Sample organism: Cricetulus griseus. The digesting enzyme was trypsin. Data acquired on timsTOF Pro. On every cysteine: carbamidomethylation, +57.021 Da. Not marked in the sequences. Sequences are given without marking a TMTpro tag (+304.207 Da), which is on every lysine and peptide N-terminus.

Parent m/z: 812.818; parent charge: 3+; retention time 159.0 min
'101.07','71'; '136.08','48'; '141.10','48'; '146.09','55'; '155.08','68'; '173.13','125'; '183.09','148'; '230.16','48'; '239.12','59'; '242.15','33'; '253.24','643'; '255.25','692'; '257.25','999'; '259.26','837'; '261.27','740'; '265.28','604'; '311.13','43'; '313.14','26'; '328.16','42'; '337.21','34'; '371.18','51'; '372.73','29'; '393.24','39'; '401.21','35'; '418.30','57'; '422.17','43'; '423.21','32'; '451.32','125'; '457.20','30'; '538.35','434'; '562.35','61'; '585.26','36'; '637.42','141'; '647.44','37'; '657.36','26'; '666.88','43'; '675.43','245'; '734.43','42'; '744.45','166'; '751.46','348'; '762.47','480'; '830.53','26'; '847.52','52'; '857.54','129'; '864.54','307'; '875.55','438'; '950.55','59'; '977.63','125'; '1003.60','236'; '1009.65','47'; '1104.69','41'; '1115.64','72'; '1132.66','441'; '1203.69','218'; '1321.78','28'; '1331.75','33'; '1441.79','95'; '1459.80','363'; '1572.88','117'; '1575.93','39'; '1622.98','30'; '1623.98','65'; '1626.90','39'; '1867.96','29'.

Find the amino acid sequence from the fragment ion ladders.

The precursor, m/z 812.818 with charge state 3+, has neutral mass 2435.432 Da.

y series, C-terminal residue first, counted from water plus a proton (19.018):
y1 451.32: +432.30 = K(+304.21)
y2 538.35: +87.03 = S
y3 637.42: +99.07 = V
y4 751.46: +114.04 = N
y5 864.54: +113.08 = L/I
y6 977.63: +113.09 = L/I
Final y -> MH+: 1458.81 = an unresolved gap

In the b series, reading runs from the N-terminus and begins at a proton (1.007):
b1 418.30: +417.29 = L/I with the terminal +304.21
b3 562.35: +144.05 = a gap (could be G + S, in either order)
b4 675.43: +113.08 = L/I
b5 762.47: +87.04 = S
b6 875.55: +113.08 = L/I
b7 1003.60: +128.05 = Q
b9 1203.69: +200.09 = a gap (could be A + E, in either order)
b10 1331.75: +128.06 = Q
b11 1459.80: +128.05 = Q
b12 1572.88: +113.08 = L/I

That gives L[144.05]LSLQ[200.09]QQLLNVSK; these steps do not settle the rest. Each L may be isoleucine.

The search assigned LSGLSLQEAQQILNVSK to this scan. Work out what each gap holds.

144.05 Da is SG, whose residues add up to 144.053.
200.09 Da is EA, whose residues add up to 200.080.
Peptide mass: 2435.424 Da (calculated).

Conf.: high
Assigned peaks: 101.07 imm Q; 242.15 internal-LQ; 328.16 internal-AQQ; 418.30 b1; 451.32 y1; 457.20 internal-QEAQ; 538.35 y2; 562.35 b3; 637.42 y3; 647.44 a4; 675.43 b4; 734.43 y4-NH3; 744.45 b5-H2O; 751.46 y4; 762.47 b5; 847.52 y5-NH3; 857.54 b6-H2O; 864.54 y5; 875.55 b6; 977.63 y6; 1003.60 b7; 1203.69 b9; 1331.75 b10; 1441.79 b11-H2O; 1459.80 b11; 1572.88 b12